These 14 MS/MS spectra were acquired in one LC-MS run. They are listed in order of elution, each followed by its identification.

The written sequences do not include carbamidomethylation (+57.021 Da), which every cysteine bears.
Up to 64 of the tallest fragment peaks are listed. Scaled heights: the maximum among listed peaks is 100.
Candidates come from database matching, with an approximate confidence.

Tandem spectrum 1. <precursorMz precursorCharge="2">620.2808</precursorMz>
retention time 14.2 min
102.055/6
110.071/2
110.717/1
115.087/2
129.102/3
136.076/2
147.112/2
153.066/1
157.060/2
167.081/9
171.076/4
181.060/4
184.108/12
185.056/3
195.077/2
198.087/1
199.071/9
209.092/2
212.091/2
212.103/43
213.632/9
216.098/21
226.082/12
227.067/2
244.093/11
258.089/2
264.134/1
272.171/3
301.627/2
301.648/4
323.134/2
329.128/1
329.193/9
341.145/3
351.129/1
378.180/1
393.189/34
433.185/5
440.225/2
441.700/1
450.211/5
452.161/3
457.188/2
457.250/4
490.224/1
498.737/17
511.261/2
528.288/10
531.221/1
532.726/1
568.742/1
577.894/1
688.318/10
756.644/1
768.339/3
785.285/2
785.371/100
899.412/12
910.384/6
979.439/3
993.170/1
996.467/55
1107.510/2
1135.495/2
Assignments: 102.06: Imm-E, 184.11: int. PN-28, 212.10: int. PN, 216.10: a2, 226.08: b2-18, 227.07: b2-17, 244.09: b2, 258.09: int. PC, 272.17: y2, 323.13: b3-18, 329.13: int. PCA, 329.19: y3, 341.15: b3, 393.19: y7^2+, 440.23: y4-17, 441.70: y8-17^2+, 450.21: y8^2+, 457.19: int. PCAQ, 457.25: y4, 490.22: y9-17^2+, 498.74: y9^2+, 511.26: y5-17, 528.29: y5, 688.32: y6, 768.34: y7-17, 785.37: y7, 899.41: y8, 979.44: y9-17, 996.47: y9
Putative IDs:
- NEPNPCAQGPR - almost certain
Formula: C49H78N18O18S
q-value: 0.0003
Species: Xenopus laevis

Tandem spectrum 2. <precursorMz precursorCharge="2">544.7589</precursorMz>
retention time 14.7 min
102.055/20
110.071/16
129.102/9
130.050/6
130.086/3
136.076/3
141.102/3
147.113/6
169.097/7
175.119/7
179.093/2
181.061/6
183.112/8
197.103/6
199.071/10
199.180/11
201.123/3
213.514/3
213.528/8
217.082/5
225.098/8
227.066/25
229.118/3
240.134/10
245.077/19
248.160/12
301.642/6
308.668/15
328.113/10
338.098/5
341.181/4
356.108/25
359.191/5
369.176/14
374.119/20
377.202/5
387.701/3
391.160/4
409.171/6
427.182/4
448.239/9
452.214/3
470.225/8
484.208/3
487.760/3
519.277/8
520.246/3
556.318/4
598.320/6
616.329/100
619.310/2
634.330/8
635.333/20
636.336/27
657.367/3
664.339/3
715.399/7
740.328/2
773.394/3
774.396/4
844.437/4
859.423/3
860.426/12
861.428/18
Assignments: 102.06: a1, 129.10: y1-18, 130.09: y1-17, 141.10: int. PA-28, 147.11: y1, 169.10: int. PA, 201.12: int. EV-28, 217.08: a2, 227.07: b2-18, 229.12: int. EV, 240.13: int. PAA, 245.08: b2, 248.16: y2, 308.67: y6^2+, 356.11: b3-18, 359.19: y3-18, 369.18: int. PAAE, 374.12: b3, 377.20: y3, 448.24: y4, 470.23: int. PAAET, 519.28: y5, 598.32: y6-18, 616.33: y6, 715.40: y7, 844.44: y8
Putative IDs:
- EDEVPAAETK - almost certain
Formula: C45H73N11O20
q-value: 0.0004

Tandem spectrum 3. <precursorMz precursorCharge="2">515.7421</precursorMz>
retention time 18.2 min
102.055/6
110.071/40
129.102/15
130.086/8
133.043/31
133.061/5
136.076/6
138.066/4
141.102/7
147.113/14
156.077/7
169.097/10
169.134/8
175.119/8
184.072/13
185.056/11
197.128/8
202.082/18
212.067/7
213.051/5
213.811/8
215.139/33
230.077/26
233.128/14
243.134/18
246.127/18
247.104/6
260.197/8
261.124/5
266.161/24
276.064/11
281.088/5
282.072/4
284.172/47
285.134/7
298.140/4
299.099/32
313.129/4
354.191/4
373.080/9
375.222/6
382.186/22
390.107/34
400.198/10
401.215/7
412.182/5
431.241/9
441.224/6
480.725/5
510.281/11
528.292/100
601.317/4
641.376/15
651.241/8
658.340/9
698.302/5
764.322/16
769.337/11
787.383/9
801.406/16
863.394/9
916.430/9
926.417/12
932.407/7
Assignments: 110.07: Imm-H, 129.10: y1-18, 130.09: y1-17, 133.04: Imm-C(cam), 147.11: y1, 202.08: a2, 212.07: b2-18, 213.05: b2-17, 230.08: b2, 266.16: y2-18, 276.06: int. DC, 284.17: y2, 285.13: int. FH, 373.08: b3-17, 382.19: int. PFH, 390.11: b3, 431.24: y3, 510.28: y4-18, 528.29: y4, 641.38: y5, 801.41: y6, 916.43: y7
Putative IDs:
- NDCIPFHK - almost certain
Formula: C45H67N13O13S
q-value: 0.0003

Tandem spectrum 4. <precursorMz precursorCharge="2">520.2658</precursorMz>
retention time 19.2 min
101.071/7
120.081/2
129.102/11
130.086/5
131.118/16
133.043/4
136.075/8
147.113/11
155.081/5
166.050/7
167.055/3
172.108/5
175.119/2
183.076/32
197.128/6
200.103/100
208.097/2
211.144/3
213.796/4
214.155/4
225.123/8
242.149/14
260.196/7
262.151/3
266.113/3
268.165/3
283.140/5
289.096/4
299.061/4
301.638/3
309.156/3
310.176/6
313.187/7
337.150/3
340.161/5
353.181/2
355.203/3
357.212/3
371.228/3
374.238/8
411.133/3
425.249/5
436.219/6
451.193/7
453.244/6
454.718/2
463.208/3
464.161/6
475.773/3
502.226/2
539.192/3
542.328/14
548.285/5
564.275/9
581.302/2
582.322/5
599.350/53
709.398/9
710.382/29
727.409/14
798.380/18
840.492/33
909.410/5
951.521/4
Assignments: 101.07: Imm-Q, 129.10: y1-18, 130.09: y1-17, 133.04: Imm-C(cam), 136.08: Imm-Y, 147.11: y1, 214.16: a2, 225.12: b2-17, 242.15: b2, 260.20: y2, 371.23: y3-17, 454.72: y7-18^2+, 548.29: y4, 798.38: y6, 909.41: y7-17
Putative IDs:
- LQSYCQLK - highly likely
Formula: C45H74N12O14S
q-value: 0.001
Looks chimeric with: AQIQGPANIK (2+), giving 200.10: b2, 313.19: b3, 374.24: y3, 542.33: y5, 599.35: y6, 727.41: y7, 840.49: y8

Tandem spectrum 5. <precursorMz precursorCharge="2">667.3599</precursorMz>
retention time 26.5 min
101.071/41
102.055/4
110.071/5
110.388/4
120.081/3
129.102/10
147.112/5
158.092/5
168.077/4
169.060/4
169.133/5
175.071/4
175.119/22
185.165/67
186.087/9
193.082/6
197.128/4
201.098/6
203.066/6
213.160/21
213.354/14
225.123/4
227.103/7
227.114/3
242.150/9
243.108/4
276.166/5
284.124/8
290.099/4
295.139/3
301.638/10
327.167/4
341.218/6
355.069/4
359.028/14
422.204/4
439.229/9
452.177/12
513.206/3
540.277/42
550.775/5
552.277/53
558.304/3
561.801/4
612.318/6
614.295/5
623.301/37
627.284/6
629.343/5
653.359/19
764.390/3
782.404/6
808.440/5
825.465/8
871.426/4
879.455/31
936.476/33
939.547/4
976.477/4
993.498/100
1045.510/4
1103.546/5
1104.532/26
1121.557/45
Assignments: 101.07: Imm-Q, 102.06: Imm-E, 158.09: y1-17, 175.12: y1, 185.17: a2, 186.09: int. QG, 213.16: b2, 227.10: int. PE, 242.15: int. IQ, 243.11: int. QGG, 276.17: y2, 284.12: int. GPE, 341.22: b3, 422.20: y3-17, 439.23: y3, 540.28: y4, 552.28: y10-18^2+, 653.36: y5, 764.39: y6-18, 782.40: y6, 879.46: y7, 936.48: y8, 976.48: y9-17, 993.50: y9, 1103.55: y10-18, 1104.53: y10-17, 1121.56: y10
Putative IDs:
- VIQGGPEITYTR - almost certain
Formula: C59H96N16O19
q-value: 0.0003

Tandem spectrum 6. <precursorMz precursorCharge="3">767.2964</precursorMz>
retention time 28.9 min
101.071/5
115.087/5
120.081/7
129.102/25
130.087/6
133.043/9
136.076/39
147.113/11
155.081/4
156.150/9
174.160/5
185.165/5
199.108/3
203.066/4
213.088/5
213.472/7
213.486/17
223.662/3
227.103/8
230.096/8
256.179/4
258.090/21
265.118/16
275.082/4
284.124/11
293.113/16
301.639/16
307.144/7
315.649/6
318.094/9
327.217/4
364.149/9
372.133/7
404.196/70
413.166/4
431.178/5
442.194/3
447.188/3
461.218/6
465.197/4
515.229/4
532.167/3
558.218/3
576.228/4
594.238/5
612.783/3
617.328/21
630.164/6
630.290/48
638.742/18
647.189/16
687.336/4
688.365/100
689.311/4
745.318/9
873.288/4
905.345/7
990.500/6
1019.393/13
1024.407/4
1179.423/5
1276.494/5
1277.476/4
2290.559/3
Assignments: 129.10: y1-18, 130.09: y1-17, 133.04: Imm-C(cam), 136.08: Imm-Y, 147.11: y1, 199.11: int. PE-28, 203.07: int. SD, 213.09: int. DP, 227.10: int. PE, 230.10: int. PC-28, 258.09: int. PC, 265.12: a2, 275.08: int. CN, 293.11: b2, 307.14: y2, 315.65: y5^2+, 318.09: int. SDD, 364.15: b3, 372.13: int. PCN, 404.20: y3, 431.18: int. EATE, 447.19: b4-18, 465.20: b4, 515.23: y4-18, 532.17: int. PCNC, 576.23: b5-18, 594.24: b5, 630.29: y5, 638.74: y10^2+, 647.19: int. PCNCD, 689.31: b6-18, 745.32: y6, 905.35: y7, 1019.39: y8, 1024.41: b9, 1179.42: y9
Putative IDs:
- YEATELSDDPCNCDPEPCK - almost certain
Formula: C92H138N24O39S3
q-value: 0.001

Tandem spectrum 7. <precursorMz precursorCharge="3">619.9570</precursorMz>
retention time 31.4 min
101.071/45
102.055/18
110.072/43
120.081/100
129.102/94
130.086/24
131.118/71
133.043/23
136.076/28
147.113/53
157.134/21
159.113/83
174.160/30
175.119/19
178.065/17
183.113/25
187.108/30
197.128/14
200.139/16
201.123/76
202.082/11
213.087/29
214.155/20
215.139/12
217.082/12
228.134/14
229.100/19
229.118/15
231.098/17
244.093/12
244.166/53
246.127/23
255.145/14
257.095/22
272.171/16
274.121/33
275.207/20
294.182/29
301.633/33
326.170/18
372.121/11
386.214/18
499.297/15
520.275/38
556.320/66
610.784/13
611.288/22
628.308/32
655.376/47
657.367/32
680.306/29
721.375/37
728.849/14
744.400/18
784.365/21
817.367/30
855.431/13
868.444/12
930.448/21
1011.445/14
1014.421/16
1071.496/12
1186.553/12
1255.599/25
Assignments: 101.07: Imm-Q, 102.06: Imm-E, 110.07: Imm-H, 120.08: Imm-F, 129.10: y1-18, 130.09: y1-17, 133.04: Imm-C(cam), 147.11: y1, 246.13: a2, 274.12: b2, 294.18: y2, 326.17: int. PDI, 520.28: y4, 628.31: y10^2+, 680.31: y5, 728.85: y12^2+, 784.37: y13-17^2+, 817.37: y6, 930.45: y7, 1255.60: y10
Putative IDs:
- LCQSNPDILHCPEFK - almost certain
Formula: C80H124N22O25S2
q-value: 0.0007
Species: Xenopus laevis
Looks chimeric with: DLQEHFEDTSTGINPR (3+), giving 175.12: y1, 229.12: b2, 272.17: y2, 386.21: y3, 499.30: y4, 556.32: y5, 657.37: y6, 744.40: y7

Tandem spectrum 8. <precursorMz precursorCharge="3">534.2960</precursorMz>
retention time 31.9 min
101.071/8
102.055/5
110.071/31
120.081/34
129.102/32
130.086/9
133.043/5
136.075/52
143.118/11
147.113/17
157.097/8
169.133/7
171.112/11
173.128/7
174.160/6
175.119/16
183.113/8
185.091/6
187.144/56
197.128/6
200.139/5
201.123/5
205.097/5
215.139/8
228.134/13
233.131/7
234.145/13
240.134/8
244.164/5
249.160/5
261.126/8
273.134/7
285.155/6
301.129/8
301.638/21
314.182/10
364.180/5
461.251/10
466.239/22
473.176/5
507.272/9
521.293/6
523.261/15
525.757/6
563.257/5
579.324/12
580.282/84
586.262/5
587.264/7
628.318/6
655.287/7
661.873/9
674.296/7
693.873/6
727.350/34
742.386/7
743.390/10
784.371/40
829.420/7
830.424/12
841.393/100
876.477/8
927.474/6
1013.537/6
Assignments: 101.07: Imm-Q, 110.07: Imm-H, 129.10: y1-18, 130.09: y1-17, 147.11: y1, 187.14: a2, 197.13: b2-18, 215.14: b2, 234.15: y2, 507.27: y9^2+, 521.29: y5, 661.87: y12-64^2+, 693.87: y12^2+, 876.48: y8, 1013.54: y9
Putative IDs:
- TLM[Oxidation]LLHNQISSISK - highly likely
Formula: C69H121N19O22S
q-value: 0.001

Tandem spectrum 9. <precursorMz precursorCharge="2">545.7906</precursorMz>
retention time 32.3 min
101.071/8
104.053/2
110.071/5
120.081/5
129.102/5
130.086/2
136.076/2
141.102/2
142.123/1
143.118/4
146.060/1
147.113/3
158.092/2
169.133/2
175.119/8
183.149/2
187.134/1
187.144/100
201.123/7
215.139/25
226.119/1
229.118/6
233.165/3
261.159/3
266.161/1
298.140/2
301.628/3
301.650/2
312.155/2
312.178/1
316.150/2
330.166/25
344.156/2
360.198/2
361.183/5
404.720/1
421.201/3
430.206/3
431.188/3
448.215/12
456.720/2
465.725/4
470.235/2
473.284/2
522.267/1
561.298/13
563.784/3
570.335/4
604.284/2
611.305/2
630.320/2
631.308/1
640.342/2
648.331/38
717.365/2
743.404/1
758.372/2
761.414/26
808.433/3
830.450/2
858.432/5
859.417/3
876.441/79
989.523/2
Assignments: 158.09: y1-17, 175.12: y1, 187.14: a2, 201.12: int. LS, 215.14: b2, 229.12: int. LD, 298.14: int. DLS-18, 312.16: b3-18, 316.15: int. DLS, 330.17: b3, 344.16: y3-17, 361.18: y3, 430.21: y4-18, 431.19: y4-17, 448.22: y4, 561.30: y5, 630.32: y6-18, 631.31: y6-17, 648.33: y6, 743.40: y7-18, 761.41: y7, 858.43: y8-18, 859.42: y8-17, 876.44: y8, 989.52: y9
Putative IDs:
- TLDLSLSGER - almost certain
Formula: C45H79N13O18
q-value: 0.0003

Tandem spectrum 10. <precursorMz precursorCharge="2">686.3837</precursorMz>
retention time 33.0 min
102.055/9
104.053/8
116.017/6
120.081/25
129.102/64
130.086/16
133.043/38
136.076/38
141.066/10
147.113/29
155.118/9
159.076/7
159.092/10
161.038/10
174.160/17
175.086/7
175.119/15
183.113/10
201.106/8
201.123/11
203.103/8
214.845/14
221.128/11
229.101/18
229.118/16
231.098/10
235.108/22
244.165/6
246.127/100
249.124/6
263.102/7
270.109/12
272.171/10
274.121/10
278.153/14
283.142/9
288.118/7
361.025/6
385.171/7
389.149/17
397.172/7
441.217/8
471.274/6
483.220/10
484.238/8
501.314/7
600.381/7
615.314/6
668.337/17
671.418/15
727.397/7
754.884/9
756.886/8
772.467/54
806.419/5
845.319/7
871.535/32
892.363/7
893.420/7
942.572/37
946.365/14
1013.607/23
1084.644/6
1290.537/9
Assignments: 102.06: Imm-E, 141.07: b2-18, 159.08: b2, 175.12: y1, 270.11: b3-18, 288.12: b3, 483.22: b6-18, 501.31: y4, 600.38: y5, 671.42: y6, 772.47: y7, 871.54: y8, 942.57: y9, 1013.61: y10, 1084.64: y11
Putative IDs:
- GTEAAAVTAVNVIR - almost certain
Formula: C58H102N18O20
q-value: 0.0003
Species: Xenopus laevis

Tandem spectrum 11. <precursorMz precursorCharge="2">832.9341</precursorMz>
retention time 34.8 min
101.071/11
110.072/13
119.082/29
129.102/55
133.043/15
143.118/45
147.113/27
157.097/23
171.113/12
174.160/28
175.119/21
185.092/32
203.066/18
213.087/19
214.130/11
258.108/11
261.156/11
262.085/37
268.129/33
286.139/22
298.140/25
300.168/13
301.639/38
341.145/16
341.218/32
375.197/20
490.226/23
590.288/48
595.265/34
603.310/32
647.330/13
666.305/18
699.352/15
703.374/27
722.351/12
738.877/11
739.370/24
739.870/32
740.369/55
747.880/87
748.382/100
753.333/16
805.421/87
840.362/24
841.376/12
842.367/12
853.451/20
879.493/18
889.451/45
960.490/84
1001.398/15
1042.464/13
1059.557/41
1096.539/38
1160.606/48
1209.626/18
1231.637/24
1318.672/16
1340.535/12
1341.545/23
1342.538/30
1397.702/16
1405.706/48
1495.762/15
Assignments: 110.07: Imm-H, 129.10: y1-18, 143.12: a2, 147.11: y1, 171.11: b2, 261.16: y2, 268.13: int. PST-18, 286.14: int. PST, 375.20: y3, 490.23: y4, 603.31: y5, 647.33: y11-17^2+, 699.35: y12^2+, 738.88: y13-18^2+, 739.37: y13-17^2+, 739.87: y13-17^2+ M+1, 740.37: y6, 747.88: y13^2+, 748.38: y13^2+ M+1, 853.45: y7, 1096.54: y9, 1209.63: y10, 1397.70: y12
Putative IDs:
- GLPSTLNELHLDNNK - almost certain
Formula: C71H117N21O25
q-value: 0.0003
Species: Xenopus laevis
Looks chimeric with: TCSSATVAWLGTQER (2+), giving 175.12: y1, 262.09: b2, 590.29: y5, 703.37: y6, 889.45: y7, 960.49: y8, 1059.56: y9, 1160.61: y10, 1231.64: y11, 1318.67: y12, 1405.71: y13

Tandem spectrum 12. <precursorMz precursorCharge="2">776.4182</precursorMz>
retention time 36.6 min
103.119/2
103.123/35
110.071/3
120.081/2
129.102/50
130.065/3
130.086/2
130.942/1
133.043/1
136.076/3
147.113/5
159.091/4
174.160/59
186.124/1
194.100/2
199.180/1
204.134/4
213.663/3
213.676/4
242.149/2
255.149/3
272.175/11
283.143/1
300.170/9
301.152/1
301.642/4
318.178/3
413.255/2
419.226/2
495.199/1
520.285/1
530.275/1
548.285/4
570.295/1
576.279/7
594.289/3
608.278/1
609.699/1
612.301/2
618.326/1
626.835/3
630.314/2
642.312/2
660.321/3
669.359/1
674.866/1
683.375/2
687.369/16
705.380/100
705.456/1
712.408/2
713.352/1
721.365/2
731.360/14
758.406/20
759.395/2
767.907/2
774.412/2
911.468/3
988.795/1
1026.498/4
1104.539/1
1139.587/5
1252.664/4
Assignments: 110.07: Imm-H, 129.10: y1-18, 130.09: y1-17, 147.11: y1, 159.09: Imm-W, 186.12: y2-18, 204.13: y2, 272.18: a2, 300.17: b2, 301.15: y3-17, 318.18: y3, 413.26: b3, 419.23: y4, 570.30: y10^2+, 618.33: y11-17^2+, 626.84: y11^2+, 683.38: y12^2+, 767.91: parent-17^2+, 774.41: y7, 911.47: y8, 1026.50: y9, 1139.59: y10, 1252.66: y11
Putative IDs:
- WLILDHNQLTNGK - almost certain
Formula: C70H110N20O20
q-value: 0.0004

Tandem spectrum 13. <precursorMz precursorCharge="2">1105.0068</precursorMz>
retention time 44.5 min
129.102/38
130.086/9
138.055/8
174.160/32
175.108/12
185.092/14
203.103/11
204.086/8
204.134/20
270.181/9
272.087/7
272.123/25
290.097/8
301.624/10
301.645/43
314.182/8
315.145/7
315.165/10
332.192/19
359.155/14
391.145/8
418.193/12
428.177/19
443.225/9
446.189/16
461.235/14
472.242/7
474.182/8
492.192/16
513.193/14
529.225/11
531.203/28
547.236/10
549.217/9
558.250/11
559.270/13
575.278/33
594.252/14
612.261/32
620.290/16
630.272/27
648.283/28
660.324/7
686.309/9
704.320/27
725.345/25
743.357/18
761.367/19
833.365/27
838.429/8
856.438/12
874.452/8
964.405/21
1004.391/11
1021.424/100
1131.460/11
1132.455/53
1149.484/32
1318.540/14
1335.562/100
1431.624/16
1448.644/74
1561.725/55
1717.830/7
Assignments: 129.10: y1-18, 130.09: y1-17, 175.11: a2, 185.09: b2-18, 203.10: b2, 204.13: y2, 270.18: int. GVI, 272.09: int. SSD-18, 272.12: b3-18, 290.10: int. SSD, 314.18: y3-18, 315.15: int. WQ, 315.17: y3-17, 332.19: y3, 359.16: b4-18, 391.15: int. TSSD, 443.23: y4-18, 461.24: y4, 474.18: b5-18, 492.19: b5, 531.20: b6-18, 549.22: b6, 558.25: y5-17, 575.28: y5, 620.29: a7, 630.27: b7-18, 648.28: b7, 686.31: y6-18, 704.32: y6, 743.36: b8-18, 761.37: b8, 833.37: y7, 856.44: b9-18, 874.45: b9, 964.41: y8, 1004.39: y9-17, 1021.42: y9, 1132.46: y10-17, 1149.48: y10, 1318.54: y11-17, 1335.56: y11, 1431.62: y12-17, 1448.64: y12, 1561.73: y13, 1717.83: y15
Putative IDs:
- TTSSDGVILWQGMEENEQGK - almost certain
Formula: C92H145N25O36S
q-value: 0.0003
Species: Xenopus laevis

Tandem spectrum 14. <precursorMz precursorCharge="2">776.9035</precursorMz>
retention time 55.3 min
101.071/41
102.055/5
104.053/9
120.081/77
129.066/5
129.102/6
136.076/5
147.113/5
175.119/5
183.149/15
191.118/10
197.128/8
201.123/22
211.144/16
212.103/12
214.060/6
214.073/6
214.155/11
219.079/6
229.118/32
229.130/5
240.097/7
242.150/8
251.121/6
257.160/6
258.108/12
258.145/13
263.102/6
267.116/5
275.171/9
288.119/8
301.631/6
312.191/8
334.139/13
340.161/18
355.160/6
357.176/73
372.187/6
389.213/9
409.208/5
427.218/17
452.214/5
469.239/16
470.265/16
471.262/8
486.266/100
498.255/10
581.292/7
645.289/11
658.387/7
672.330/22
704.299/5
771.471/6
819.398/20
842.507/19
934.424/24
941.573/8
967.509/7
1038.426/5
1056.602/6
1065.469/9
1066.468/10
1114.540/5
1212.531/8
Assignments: 101.07: Imm-Q, 102.06: Imm-E, 120.08: Imm-F, 136.08: Imm-Y, 175.12: y1, 191.12: a2, 334.14: b3, 658.39: y5, 771.47: y6, 842.51: y7, 941.57: y8, 1056.60: y9
Putative IDs:
- AFDYDVALLELQR - almost certain
Formula: C71H109N17O22
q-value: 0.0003
Looks chimeric with: VEQLPLTDAM[Oxidation]FMDFGEPNQK (3+), giving 147.11: y1, 229.12: b2, 275.17: y2, 357.18: b3, 389.21: y3, 486.27: y4, 672.33: y6, 819.40: y7, 934.42: y8, 967.51: b9, 1065.47: y9, 1114.54: b10, 1212.53: y10

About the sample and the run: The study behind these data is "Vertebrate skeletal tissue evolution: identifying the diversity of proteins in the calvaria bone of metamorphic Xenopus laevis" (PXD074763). The material is from Xenopus laevis. Stage NF60 calvaria cleaned with collagenase/trypsin and dried, chondroitinase-treated, then extracted sequentially with 4 M guanidine (E1) and 0.5 M EDTA (E2). SP3 cleanup and trypsin digestion, reversed-phase nanoLC on UltiMate 3000 with Q Exactive HF-X, HCD. Sample details: material: calvaria bone (frontoparietal); time: stage NF60 (metamorphic tadpole). Digest: trypsin. Which instrument and fragmentation? Q Exactive HF-X and HCD.